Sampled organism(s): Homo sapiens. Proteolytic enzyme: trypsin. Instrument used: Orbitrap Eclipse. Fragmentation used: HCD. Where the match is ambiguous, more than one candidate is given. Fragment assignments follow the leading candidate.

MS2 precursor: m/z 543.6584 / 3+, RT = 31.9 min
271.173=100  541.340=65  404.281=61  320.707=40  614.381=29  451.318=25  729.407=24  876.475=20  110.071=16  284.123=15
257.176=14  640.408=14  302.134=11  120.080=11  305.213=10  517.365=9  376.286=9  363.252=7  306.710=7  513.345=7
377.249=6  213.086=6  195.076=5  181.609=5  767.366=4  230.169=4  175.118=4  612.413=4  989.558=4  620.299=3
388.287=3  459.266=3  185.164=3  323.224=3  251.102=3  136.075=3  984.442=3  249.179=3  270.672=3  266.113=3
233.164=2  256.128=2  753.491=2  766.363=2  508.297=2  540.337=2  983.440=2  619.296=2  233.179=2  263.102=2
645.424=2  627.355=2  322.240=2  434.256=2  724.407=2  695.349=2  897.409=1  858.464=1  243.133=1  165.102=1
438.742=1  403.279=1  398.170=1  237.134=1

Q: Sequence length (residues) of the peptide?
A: Peptide length = 8 residues.

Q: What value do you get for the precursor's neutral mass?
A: 1627.953 Da, calculated as (m/z − 1.00728) × 3.

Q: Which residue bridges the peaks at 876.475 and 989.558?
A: The spacing of 113.083 matches leucine or isoleucine (L/I), whose residue mass is 113.084.

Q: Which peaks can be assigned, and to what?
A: 451.318 (y1); 614.381 (y2); 729.407 (y3); 876.475 (y4); 438.742 (y4^2); 989.558 (y5); 404.281 (b1); 541.340 (b2); 271.173 (b2^2); 640.408 (b3); 320.707 (b3^2); 753.491 (b4); 377.249 (b4^2); 508.297 (b6^2); 858.464 (y4-18); 376.286 (a1); 513.345 (a2); 612.413 (a3); 237.134 (int(HV)); 263.102 (int(FN(deam))); 110.071 (imm(H)); 120.080 (imm(F)); 136.075 (imm(Y)); 305.213 (cleaved tag)

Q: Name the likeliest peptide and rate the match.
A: (tmtpro)-VHVIFN(deam)YK(tmtpro)
Probability: 0.99

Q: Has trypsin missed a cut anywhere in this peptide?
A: It has none.